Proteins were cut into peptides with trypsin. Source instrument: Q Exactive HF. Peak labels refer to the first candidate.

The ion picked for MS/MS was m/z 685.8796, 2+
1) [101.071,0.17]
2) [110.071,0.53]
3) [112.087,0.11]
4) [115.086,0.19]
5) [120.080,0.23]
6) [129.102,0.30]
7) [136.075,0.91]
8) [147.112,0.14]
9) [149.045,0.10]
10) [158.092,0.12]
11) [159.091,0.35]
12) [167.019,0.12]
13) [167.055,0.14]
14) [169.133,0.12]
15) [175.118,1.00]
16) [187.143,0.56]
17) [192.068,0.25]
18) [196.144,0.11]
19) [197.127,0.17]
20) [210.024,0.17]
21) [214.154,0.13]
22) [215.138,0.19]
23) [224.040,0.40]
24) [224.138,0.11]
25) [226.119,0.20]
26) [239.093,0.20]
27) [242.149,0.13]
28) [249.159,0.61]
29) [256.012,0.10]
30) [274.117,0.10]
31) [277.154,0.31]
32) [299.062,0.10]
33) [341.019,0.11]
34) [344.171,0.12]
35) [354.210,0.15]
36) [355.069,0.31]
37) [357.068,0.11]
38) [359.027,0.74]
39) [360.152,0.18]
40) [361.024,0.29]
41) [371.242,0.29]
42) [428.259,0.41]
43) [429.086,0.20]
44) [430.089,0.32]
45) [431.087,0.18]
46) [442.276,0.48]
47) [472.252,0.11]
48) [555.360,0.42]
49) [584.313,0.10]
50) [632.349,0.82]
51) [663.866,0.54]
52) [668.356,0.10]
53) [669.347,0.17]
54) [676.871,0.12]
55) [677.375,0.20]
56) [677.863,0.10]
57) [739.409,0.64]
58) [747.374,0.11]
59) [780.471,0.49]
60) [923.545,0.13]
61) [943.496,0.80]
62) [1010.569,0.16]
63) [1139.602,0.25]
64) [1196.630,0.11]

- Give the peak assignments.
  175.12 → y_1 +R
632.35 → y_5
747.37 → y_6 +D
943.50 → y_8 +PV
472.25 → y_8++
215.14 → b_2 +TL
428.26 → b_4 +GR
739.41 → b_7 +PVD
1010.57 → b_10 +IAS
1196.63 → b_11 +W
158.09 → y_1-NH3
344.17 → y_2-NH3
1139.60 → y_10-NH3
197.13 → b_2-H2O
187.14 → a_2
676.87 → prec-H2O++
112.09 → imm R-NH3
159.09 → imm W
677.38 → prec-H2O++ isotope

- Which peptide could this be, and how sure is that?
  TLGRPVDIASWR
How sure: high, 99%